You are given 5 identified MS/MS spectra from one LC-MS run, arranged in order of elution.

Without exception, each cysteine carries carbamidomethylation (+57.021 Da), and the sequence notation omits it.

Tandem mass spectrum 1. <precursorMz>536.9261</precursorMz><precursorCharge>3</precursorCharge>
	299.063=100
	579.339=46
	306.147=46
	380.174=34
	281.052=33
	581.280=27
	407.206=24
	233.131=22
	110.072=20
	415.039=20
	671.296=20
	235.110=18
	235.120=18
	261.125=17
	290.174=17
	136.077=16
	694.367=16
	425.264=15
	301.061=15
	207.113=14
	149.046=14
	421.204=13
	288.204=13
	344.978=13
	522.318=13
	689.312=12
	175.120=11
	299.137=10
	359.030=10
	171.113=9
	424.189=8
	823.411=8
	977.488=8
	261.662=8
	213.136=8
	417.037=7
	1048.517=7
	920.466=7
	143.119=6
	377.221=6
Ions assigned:
110.072: H immonium
136.077: Y immonium
175.120: y(1)
207.113: int(YA-CO)
213.136: y(3)(2+)
233.131: int(PY-CO)
235.110: int(YA)
235.120: b(2)
261.125: int(PY)
261.662: y(4)(2+)
288.204: y(2)
290.174: y(5)(2+)
380.174: b(3)-H2O
424.189: int(PYY)
425.264: y(3)
522.318: y(4)
579.339: y(5)
671.296: b(6)-H2O
689.312: b(6)
694.367: y(6)
823.411: y(7)
920.466: y(8)
977.488: y(9)
1048.517: y(10)
Top candidate: HPYYAGPEDGPHLR, probability 99%
Mods: none; Molecular formula: C73H101N21O21; Mass error: +5.2 ppm; Order not fixed by the main ion series: H1-P2

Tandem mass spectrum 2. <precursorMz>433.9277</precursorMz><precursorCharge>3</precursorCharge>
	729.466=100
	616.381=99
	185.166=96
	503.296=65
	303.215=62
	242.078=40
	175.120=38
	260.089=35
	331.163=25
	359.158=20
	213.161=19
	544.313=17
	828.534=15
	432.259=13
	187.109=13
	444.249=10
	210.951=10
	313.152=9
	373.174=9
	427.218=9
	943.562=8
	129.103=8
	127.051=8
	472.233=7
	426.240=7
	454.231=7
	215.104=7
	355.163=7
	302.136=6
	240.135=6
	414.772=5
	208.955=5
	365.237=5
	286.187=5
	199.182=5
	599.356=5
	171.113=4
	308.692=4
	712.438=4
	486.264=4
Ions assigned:
171.113: int(IG)
175.120: y(1)
185.166: a(2)
187.109: int(DV-CO)
213.161: b(2)
215.104: int(DV)
242.078: int(GSD-H2O)
260.089: int(GSD)
286.187: y(2)-NH3
302.136: int(SDV)
303.215: y(2)
308.692: y(5)(2+)
359.158: int(GSDV)
365.237: y(6)(2+)
373.174: int(IGSD)
414.772: y(7)(2+)
432.259: y(3)
454.231: b(5)-H2O
503.296: y(4)
544.313: y(10)(2+)
599.356: y(5)-NH3
616.381: y(5)
712.438: y(6)-NH3
729.466: y(6)
828.534: y(7)
943.562: y(8)
Top candidate: VIGSDVLLAEKR, probability 99%
Mods: none; Molecular formula: C57H102N16O18; Mass error: +4.2 ppm; Order not fixed by the main ion series: V1-I2, G3-S4

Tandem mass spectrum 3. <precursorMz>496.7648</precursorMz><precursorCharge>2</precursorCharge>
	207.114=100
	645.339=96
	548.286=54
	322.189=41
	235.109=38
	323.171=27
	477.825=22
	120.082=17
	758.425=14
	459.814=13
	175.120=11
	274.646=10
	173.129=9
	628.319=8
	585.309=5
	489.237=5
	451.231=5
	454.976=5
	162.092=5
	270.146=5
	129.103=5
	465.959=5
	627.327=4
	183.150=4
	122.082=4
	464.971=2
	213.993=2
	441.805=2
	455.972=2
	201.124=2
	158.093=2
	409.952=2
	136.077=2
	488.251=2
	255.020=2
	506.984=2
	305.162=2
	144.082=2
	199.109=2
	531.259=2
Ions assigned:
120.082: F immonium
158.093: y(1)-NH3
175.120: y(1)
207.114: a(2)
235.109: b(2)
274.646: y(4)(2+)
305.162: y(2)-NH3
322.189: y(2)
323.171: y(5)(2+)
451.231: y(3)
488.251: precursor-NH3(2+)
531.259: y(4)-NH3
548.286: y(4)
627.327: y(5)-H2O
645.339: y(5)
758.425: y(6)
Top candidate: SFLPPEFR, probability 99%
Mods: none; Molecular formula: C48H69N11O12; Mass error: +2.3 ppm; Order not fixed by the main ion series: S1-F2

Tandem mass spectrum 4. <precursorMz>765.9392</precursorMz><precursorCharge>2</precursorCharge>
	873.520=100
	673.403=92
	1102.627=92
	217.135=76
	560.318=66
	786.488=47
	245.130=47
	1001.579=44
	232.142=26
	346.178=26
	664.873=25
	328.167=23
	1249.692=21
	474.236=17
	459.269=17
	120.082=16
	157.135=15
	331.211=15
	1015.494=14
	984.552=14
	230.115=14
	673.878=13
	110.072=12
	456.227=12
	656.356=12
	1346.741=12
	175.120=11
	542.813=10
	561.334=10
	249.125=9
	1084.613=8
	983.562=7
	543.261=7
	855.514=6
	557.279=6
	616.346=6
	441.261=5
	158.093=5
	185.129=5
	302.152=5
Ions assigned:
120.082: F immonium
157.135: a(2)
158.093: y(1)-NH3
175.120: y(1)
185.129: b(2)
217.135: int(PF-CO)
230.115: int(TQ)
232.142: y(2)
245.130: int(PF)
249.125: int(FT)
328.167: int(PFT-H2O)
331.211: y(3)
346.178: int(PFT)
441.261: y(4)-H2O
459.269: y(4)
474.236: int(PFTQ)
542.813: y(10)-H2O(2+)
560.318: y(5)
616.346: y(11)-H2O(2+)
664.873: y(12)-H2O(2+)
673.403: y(6)
673.878: y(12)(2+)
786.488: y(7)
855.514: y(8)-H2O
873.520: y(8)
983.562: y(9)-H2O
984.552: y(9)-NH3
1001.579: y(9)
1084.613: y(10)-H2O
1102.627: y(10)
1249.692: y(11)
1346.741: y(12)
Top candidate: ALPFTQSILTQVGR, probability 99%
Mods: none; Molecular formula: C69H115N19O20; Mass error: +4.7 ppm; Order not fixed by the main ion series: A1-L2

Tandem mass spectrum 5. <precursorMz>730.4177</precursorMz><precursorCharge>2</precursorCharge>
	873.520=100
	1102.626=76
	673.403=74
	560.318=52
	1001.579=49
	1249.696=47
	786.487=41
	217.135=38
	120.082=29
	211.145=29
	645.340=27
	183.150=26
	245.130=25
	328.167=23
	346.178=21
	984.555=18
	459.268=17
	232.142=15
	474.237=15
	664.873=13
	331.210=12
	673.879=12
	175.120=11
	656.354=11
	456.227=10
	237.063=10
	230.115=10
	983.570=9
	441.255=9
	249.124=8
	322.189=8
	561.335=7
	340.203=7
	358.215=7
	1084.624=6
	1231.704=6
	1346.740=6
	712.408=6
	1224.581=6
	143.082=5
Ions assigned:
120.082: F immonium
175.120: y(1)
183.150: a(2)
211.145: b(2)
217.135: int(PF-CO)
230.115: int(TQ)
232.142: y(2)
245.130: int(PF)
249.124: int(FT)
328.167: int(PFT-H2O)
331.210: y(3)
340.203: b(3)-H2O
346.178: int(PFT)
358.215: b(3)
441.255: b(4)-H2O
459.268: b(4)
474.237: int(PFTQ)
560.318: y(5)
664.873: y(12)-H2O(2+)
673.403: y(6)
673.879: y(12)(2+)
786.487: y(7)
873.520: y(8)
983.570: b(9)-H2O
1001.579: b(9)
1084.624: y(10)-H2O
1102.626: y(10)
1249.696: y(11)
1346.740: y(12)
Top candidate: LPFTQSILTQVGR, probability 99%
Mods: none; Molecular formula: C66H110N18O19; Mass error: +0.9 ppm; Order not fixed by the main ion series: none

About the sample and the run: Biological source: Homo sapiens. Method used for fragmentation: HCD.